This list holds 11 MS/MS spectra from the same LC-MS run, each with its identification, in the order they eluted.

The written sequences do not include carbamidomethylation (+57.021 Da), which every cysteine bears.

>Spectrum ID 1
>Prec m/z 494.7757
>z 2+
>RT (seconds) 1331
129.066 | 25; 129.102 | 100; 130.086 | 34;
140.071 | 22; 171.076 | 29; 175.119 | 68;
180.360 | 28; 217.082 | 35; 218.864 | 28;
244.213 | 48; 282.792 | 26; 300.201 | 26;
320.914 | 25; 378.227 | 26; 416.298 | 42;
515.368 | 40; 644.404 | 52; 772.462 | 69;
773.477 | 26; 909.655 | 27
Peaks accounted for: 175.12: y1 +R, 416.30: y3 +LK, 515.37: y4 +V, 644.40: y5 +E, 772.46: y6 +Q, 217.08: b2 +TD, 378.23: y6-NH3++
Hits:
* TDQEVLKR (almost certain)
Elemental formula: C41H73N13O15
Mass error: +2.0 ppm
Neutral mass: 987.537 Da

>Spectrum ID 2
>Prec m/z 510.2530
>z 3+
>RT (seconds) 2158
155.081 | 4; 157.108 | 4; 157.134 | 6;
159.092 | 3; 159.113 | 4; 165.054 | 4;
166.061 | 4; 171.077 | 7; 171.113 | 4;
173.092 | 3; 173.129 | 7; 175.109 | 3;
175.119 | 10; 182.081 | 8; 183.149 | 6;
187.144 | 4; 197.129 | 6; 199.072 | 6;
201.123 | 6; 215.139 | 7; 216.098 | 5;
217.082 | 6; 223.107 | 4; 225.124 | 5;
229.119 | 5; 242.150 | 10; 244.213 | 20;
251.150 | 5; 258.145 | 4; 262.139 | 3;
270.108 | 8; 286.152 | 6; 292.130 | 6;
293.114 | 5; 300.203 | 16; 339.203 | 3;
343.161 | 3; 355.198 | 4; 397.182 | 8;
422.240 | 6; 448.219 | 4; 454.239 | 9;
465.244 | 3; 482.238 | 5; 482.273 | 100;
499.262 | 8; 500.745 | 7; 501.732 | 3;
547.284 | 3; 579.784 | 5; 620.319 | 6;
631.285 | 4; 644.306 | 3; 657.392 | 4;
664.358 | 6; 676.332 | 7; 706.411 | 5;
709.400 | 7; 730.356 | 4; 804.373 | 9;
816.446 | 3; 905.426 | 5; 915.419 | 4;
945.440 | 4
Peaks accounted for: 631.29: y5, 730.36: y6 +V, 945.44: y8 +SQ, 644.31: y11++ +LDN, 242.15: b2 +LQ, 225.12: b2-NH3
Hits:
* LQLDNSQVEHAM[+15.9949]K (highly likely)
Elemental formula: C63H105N19O23S
Mass error: +1.3 ppm
Protein's organism: Entamoeba histolytica
Neutral mass: 1527.737 Da

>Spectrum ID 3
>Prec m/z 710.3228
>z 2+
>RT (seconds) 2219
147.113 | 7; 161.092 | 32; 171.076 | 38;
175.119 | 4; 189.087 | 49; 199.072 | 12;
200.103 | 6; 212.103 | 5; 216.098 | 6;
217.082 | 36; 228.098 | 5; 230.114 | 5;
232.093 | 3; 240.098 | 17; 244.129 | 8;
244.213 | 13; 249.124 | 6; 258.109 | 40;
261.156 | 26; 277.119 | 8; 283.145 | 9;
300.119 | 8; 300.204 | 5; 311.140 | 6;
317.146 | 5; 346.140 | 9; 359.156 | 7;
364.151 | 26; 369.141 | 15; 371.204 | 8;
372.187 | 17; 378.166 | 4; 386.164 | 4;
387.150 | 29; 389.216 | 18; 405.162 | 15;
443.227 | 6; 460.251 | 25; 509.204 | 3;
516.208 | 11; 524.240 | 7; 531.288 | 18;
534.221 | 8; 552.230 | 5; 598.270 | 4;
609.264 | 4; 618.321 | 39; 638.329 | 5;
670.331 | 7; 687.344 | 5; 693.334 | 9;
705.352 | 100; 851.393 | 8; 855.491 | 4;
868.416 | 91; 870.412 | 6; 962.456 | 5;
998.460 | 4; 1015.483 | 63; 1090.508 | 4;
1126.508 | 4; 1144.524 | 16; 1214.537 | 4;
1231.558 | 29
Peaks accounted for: 147.11: y1 +K, 261.16: y2 +N, 389.22: y3 +Q, 460.25: y4 +A, 531.29: y5 +A, 618.32: y6 +S, 705.35: y7 +S, 868.42: y8 +Y, 1015.48: y9 +F, 1144.52: y10 +E, 1231.56: y11 +S, 189.09: b2 +ST, 405.16: b4 +SE, 552.23: b5 +F, 244.13: y2-NH3, 371.20: y3-H2O, 372.19: y3-NH3, 443.23: y4-NH3, 687.34: y7-H2O, 851.39: y8-NH3, 998.46: y9-NH3, 1126.51: y10-H2O, 1214.54: y11-NH3, 171.08: b2-H2O, 258.11: b3-H2O, 387.15: b4-H2O, 534.22: b5-H2O, 161.09: a2, 199.07: int SE-H2O, 200.10: int AQ, 212.10: int SAA-H2O, 217.08: int SE, 230.11: int SAA, 249.12: int EF-CO, 277.12: int EF, 283.15: int FY-CO, 311.14: int FY, 317.15: int SSAA, 346.14: int SEF-H2O, 364.15: int SEF
Hits:
* STSEFYSSAAQNK (almost certain)
Elemental formula: C60H90N16O24
Mass error: -0.2 ppm
Protein's organism: Entamoeba histolytica
Neutral mass: 1418.631 Da

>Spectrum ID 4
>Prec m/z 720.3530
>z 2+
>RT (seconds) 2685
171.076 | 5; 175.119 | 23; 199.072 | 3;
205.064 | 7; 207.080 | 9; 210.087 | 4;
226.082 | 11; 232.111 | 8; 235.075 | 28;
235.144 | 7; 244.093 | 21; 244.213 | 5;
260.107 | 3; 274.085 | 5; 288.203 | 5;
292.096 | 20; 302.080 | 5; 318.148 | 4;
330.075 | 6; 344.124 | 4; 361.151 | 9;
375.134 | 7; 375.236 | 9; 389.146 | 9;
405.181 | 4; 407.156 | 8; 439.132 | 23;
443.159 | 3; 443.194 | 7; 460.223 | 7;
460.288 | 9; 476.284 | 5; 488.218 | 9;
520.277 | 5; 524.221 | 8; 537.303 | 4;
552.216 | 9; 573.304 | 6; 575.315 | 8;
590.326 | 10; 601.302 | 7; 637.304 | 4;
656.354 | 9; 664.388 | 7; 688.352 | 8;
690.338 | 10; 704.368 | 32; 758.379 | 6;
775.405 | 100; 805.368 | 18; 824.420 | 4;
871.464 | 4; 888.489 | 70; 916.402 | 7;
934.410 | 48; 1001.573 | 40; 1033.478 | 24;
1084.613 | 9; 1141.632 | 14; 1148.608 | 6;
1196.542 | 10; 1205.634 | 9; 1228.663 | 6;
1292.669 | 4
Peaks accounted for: 175.12: y1 +R, 288.20: y2 +I, 375.24: y3 +S, 476.28: y4 +T, 590.33: y5 +N, 704.37: y6 +N, 775.41: y7 +A, 888.49: y8 +L, 1001.57: y9 +L, 1148.61: y10 +M[+15.9949], 1205.63: y11 +G, 1292.67: y12 +S, 235.08: b2 +M[+15.9949]S, 292.10: b3 +G, 439.13: b4 +M[+15.9949], 552.22: b5 +L, 573.30: y5-NH3, 758.38: y7-NH3, 871.46: y8-NH3, 1084.61: y10-CH4SO, 1141.63: y11-CH4SO, 1228.66: y12-CH4SO, 171.08: b2-CH4SO, 274.09: b3-H2O, 375.13: b4-CH4SO, 488.22: b5-CH4SO, 601.30: b6-CH4SO, 207.08: a2, 524.22: a5, 688.35: parent-CH4SO++, 205.06: int GM[+15.9949], 318.15: int GM[+15.9949]L, 405.18: int SGM[+15.9949]L
Hits:
* M[+15.9949]SGM[+15.9949]LLANNTSIR (almost certain)
Elemental formula: C57H102N18O21S2
Mass error: +0.4 ppm
Protein's organism: Entamoeba histolytica
Neutral mass: 1438.691 Da
Apparently also in the isolation window: ENYVEDDDATLR (2+), giving 244.09: b2, 407.16: b3, 460.29: y4, 575.32: y5, 690.34: y6, 805.37: y7, 934.41: y8, 1033.48: y9, 1196.54: y10

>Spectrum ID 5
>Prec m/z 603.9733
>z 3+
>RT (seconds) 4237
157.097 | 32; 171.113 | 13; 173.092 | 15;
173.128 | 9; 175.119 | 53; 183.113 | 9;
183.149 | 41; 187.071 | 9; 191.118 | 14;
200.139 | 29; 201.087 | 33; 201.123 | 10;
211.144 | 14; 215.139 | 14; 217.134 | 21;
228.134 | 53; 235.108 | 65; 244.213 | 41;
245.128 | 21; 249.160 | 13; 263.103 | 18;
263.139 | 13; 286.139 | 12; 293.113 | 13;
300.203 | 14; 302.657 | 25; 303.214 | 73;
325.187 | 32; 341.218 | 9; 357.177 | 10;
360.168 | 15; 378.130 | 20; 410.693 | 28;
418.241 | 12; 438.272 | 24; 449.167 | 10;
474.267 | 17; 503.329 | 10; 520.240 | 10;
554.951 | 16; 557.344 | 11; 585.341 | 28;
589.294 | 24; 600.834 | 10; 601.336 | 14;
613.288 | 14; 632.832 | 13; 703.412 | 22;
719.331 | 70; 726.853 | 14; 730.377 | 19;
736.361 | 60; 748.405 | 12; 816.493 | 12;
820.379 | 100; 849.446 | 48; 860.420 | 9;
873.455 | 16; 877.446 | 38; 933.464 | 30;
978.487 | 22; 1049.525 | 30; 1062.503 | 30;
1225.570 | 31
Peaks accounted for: 175.12: y1 +R, 303.21: y2 +K, 418.24: y3 +D, 302.66: y5++ +GE, 719.33: y6 +D, 360.17: y6++, 820.38: y7 +T, 410.69: y7++, 933.46: y8 +I, 1062.50: y9 +E, 1225.57: y10 +Y, 613.29: y10++, 726.85: y12++ +NI, 554.95: y14+++ +PI, 245.13: b2 +FP, 585.34: b5 +INI, 748.41: b6 +Y, 877.45: b7 +E, 860.42: b7-NH3, 217.13: a2, 557.34: a5, 849.45: a7, 325.19: int PIN, 341.22: int INI, 438.27: int PINI, 520.24: int NIYE, 601.34: int PINIY, 730.38: int PINIYE
Hits:
* FPINIYEITDGEDKR (almost certain)
Elemental formula: C81H124N20O27
Mass error: +2.0 ppm
Neutral mass: 1808.898 Da

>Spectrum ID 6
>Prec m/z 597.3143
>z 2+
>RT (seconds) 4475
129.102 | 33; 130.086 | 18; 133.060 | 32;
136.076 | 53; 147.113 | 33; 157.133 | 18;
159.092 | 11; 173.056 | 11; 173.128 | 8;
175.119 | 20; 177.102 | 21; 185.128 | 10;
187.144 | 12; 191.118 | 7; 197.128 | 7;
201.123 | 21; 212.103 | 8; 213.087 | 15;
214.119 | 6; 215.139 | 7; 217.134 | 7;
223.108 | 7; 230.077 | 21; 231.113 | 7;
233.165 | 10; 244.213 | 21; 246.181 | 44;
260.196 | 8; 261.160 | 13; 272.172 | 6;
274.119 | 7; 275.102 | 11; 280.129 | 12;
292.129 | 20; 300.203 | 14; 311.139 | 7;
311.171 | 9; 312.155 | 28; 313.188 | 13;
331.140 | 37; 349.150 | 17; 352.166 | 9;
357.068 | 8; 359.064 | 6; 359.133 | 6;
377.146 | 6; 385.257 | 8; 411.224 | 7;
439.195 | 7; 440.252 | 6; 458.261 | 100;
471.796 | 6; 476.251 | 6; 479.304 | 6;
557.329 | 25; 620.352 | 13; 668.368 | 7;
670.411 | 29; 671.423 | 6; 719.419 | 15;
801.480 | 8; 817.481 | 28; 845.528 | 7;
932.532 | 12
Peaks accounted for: 147.11: y1 +K, 246.18: y2 +V, 458.26: y4 +PD, 557.33: y5 +V, 670.41: y6 +L, 817.48: y7 +F, 173.06: b2 +GD, 230.08: b3 +G, 377.15: b4 +F, 129.10: y1-H2O, 130.09: y1-NH3, 440.25: y4-H2O, 359.13: b4-H2O, 349.15: a4, 312.16: int VPD, 352.17: int GFF, 411.22: int VPDV
Hits:
* GDGFFLVPDVK (almost certain)
Elemental formula: C57H84N12O16
Mass error: +1.0 ppm
Protein's organism: Entamoeba histolytica
Neutral mass: 1192.614 Da

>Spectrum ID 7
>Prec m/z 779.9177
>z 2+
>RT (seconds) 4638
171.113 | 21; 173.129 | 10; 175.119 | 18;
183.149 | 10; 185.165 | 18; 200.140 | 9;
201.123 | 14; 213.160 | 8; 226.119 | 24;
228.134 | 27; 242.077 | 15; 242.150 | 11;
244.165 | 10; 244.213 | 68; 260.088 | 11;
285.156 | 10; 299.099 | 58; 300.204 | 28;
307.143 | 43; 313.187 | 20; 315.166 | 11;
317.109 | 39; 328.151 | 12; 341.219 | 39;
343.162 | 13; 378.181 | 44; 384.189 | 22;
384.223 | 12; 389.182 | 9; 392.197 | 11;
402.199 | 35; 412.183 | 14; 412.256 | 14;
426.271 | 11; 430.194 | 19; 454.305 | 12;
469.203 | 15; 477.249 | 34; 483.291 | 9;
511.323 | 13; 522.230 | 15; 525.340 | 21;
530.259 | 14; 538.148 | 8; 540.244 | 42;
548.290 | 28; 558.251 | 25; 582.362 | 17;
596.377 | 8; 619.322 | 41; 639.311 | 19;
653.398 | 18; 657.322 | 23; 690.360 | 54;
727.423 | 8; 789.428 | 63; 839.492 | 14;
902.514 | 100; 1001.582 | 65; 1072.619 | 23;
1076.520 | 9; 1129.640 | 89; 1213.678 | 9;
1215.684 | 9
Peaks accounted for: 307.14: y2 +CK, 378.18: y3 +A, 477.25: y4 +V, 548.29: y5 +A, 619.32: y6 +A, 690.36: y7 +A, 789.43: y8 +V, 902.51: y9 +I, 1001.58: y10 +V, 1072.62: y11 +A, 1129.64: y12 +G, 260.09: b3 +DGS, 317.11: b4 +G, 430.19: b5 +L, 558.25: b7 +GA, 657.32: b8 +V, 242.08: b3-H2O, 299.10: b4-H2O, 412.18: b5-H2O, 469.20: b6-H2O, 540.24: b7-H2O, 639.31: b8-H2O, 402.20: a5, 530.26: a7, 171.11: int GL, 185.17: int VI-CO, 213.16: int VI, 228.13: int GLG, 242.15: int LGA, 313.19: int VAAA, 315.17: int GSGL, 341.22: int LGAV
Hits:
* DGSGLGAVIVAAAVACK (almost certain)
Elemental formula: C66H115N19O22S
Mass error: +1.5 ppm
Neutral mass: 1557.821 Da

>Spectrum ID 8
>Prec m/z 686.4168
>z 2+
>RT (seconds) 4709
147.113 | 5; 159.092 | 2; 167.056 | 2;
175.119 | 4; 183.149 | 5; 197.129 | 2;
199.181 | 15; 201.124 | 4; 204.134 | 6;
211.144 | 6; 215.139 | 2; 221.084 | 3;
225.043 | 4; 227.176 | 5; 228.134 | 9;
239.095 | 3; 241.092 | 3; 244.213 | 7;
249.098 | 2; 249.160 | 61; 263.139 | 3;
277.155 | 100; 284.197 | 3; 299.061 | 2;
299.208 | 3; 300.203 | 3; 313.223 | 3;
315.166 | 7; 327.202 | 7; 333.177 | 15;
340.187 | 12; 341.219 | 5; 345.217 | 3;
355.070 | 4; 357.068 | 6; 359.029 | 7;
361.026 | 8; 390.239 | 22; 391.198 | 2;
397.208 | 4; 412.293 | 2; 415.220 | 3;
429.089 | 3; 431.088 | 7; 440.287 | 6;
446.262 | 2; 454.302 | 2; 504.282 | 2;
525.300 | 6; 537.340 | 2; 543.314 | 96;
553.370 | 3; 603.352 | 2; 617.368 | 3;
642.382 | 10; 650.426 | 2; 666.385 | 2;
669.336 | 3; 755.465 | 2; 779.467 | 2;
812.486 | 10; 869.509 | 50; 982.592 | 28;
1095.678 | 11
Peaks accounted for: 147.11: y1 +K, 204.13: y2 +G, 333.18: y3 +E, 446.26: y4 +I, 543.31: y5 +P, 642.38: y6 +V, 755.47: y7 +L, 812.49: y8 +G, 869.51: y9 +G, 982.59: y10 +I, 1095.68: y11 +I, 277.16: b2 +IY, 390.24: b3 +I, 617.37: b6 +IGG, 315.17: y3-H2O, 525.30: y5-H2O, 249.16: a2, 183.15: int PI-CO, 197.13: int VP, 199.18: int II-CO, 211.14: int PI, 227.18: int II, 228.13: int IGG, 284.20: int IIG, 327.20: int GGLV, 340.19: int PIE, 341.22: int IIGG, 397.21: int PIEG
Hits:
* IYIIGGLVPIEGK (almost certain)
Elemental formula: C66H110N14O17
Mass error: +1.2 ppm
Protein's organism: Entamoeba histolytica
Neutral mass: 1370.819 Da

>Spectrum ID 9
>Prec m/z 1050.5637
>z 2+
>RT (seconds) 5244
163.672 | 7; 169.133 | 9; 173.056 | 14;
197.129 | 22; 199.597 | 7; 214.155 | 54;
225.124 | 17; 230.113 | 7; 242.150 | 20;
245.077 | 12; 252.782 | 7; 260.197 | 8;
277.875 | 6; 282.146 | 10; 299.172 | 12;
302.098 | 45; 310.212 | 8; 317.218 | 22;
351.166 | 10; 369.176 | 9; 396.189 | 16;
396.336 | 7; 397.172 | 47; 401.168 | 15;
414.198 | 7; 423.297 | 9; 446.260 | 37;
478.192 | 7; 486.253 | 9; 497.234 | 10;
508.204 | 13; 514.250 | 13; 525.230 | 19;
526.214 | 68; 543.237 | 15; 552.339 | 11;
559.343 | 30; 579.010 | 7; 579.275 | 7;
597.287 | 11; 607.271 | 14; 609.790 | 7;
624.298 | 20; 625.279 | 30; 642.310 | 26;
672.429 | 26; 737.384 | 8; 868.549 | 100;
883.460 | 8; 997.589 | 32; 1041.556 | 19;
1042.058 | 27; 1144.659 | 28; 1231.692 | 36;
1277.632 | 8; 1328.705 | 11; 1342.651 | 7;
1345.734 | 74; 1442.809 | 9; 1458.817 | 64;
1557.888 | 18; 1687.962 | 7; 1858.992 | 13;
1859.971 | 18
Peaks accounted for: 260.20: y2 +LK, 317.22: y3 +G, 446.26: y4 +E, 559.34: y5 +I, 672.43: y6 +L, 868.55: y8 +PV, 997.59: y9 +E, 1144.66: y10 +F, 1231.69: y11 +S, 1345.73: y12 +N, 1458.82: y13 +I, 1557.89: y14 +V, 1858.99: y17 +GDE, 242.15: b2 +QI, 299.17: b3 +G, 414.20: b4 +D, 543.24: b5 +E, 642.31: b6 +V, 1328.71: y12-NH3, 225.12: b2-NH3, 282.15: b3-NH3, 396.19: b4-H2O, 397.17: b4-NH3, 525.23: b5-H2O, 526.21: b5-NH3, 624.30: b6-H2O, 625.28: b6-NH3, 737.38: b7-H2O, 214.16: a2, 1041.56: parent-H2O++, 1042.06: parent-NH3++, 169.13: int PV-CO, 173.06: int GD, 197.13: int PV, 245.08: int DE, 302.10: int GDE, 310.21: int PVL, 401.17: int GDEV, 423.30: int PVLI, 478.19: int NSFE, 552.34: int PVLIE
Hits:
* QIGDEVINSFEPVLIEGLK (almost certain)
Elemental formula: C95H154N22O31
Mass error: -1.0 ppm
Protein's organism: Entamoeba histolytica
Neutral mass: 2099.113 Da

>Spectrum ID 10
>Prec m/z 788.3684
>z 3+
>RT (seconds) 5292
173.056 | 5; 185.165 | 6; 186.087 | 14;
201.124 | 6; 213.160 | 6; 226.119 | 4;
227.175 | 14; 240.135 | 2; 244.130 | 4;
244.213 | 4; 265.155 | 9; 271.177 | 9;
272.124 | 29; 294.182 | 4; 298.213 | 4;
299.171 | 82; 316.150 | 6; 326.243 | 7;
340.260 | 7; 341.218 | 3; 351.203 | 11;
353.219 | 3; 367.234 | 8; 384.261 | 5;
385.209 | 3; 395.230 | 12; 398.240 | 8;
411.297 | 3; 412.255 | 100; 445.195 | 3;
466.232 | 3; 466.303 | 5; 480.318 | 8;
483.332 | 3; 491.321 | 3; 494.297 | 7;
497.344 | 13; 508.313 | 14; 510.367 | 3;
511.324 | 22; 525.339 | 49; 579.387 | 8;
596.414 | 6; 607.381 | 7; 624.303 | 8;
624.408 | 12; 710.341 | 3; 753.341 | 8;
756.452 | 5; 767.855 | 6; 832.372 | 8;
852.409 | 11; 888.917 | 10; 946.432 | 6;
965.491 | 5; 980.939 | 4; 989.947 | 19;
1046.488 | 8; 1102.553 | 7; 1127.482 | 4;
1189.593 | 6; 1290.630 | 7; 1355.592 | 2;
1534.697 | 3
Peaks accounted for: 294.18: y2 +FK, 351.20: y3 +G, 466.23: y4 +D, 624.30: y6 +SA, 753.34: y7 +E, 852.41: y8 +V, 965.49: y9 +L, 1102.55: y10 +H, 1189.59: y11 +S, 1290.63: y12 +T, 710.34: y13++ +E, 1534.70: y14 +D, 767.86: y14++, 832.37: y15++ +E, 888.92: y16++ +L, 946.43: y17++ +D, 989.95: y18++ +S, 1046.49: y19++ +L, 173.06: b2 +GD, 272.12: b3 +V, 385.21: b4 +L, 980.94: y18-H2O++, 244.13: a3, 316.15: int LSD, 445.20: int SDLE
Hits:
* GDVLSDLEDETSHLVESADGFK (almost certain)
Elemental formula: C100H155N25O41
Mass error: +0.9 ppm
Protein's organism: Entamoeba histolytica
Neutral mass: 2362.083 Da

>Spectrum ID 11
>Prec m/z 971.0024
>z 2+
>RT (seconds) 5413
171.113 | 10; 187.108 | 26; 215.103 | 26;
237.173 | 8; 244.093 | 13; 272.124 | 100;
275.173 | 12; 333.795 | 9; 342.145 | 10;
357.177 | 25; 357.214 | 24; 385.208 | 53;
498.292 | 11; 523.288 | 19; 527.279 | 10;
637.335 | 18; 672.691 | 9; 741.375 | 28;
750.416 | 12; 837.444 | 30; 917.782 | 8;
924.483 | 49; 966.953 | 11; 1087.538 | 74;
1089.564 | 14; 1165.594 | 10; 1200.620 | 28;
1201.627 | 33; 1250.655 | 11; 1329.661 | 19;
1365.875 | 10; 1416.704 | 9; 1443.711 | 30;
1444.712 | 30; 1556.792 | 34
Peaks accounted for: 275.17: y2 +QK, 523.29: y4 +TF, 637.34: y5 +N, 750.42: y6 +L, 837.44: y7 +S, 924.48: y8 +S, 1087.54: y9 +Y, 1200.62: y10 +I, 1329.66: y11 +E, 1443.71: y12 +N, 1556.79: y13 +L, 215.10: b2 +DV, 272.12: b3 +G, 385.21: b4 +I, 498.29: b5 +L, 741.38: b7 +NE, 187.11: a2, 357.21: a4, 171.11: int GI, 244.09: int NE, 357.18: int LNE, 1201.63: y10 iso1, 1444.71: y12 iso1
Hits:
* DVGILNEIYSSLNTFQK (almost certain)
Elemental formula: C87H137N21O29
Mass error: +0.6 ppm
Protein's organism: Entamoeba histolytica
Neutral mass: 1939.990 Da

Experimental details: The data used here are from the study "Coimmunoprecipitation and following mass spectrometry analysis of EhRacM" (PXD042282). The sample was obtained from Entamoeba histolytica HM-1:IMSS. Sample details: strain: HM-1:IMSS; material: trophozoites; genotype: HA-EhRacM overexpression; treatment: DSP crosslinking; medium: BIS medium; extract: anti-HA co-immunoprecipitation eluate. Digested with trypsin. The measurements were made on Orbitrap Fusion Lumos.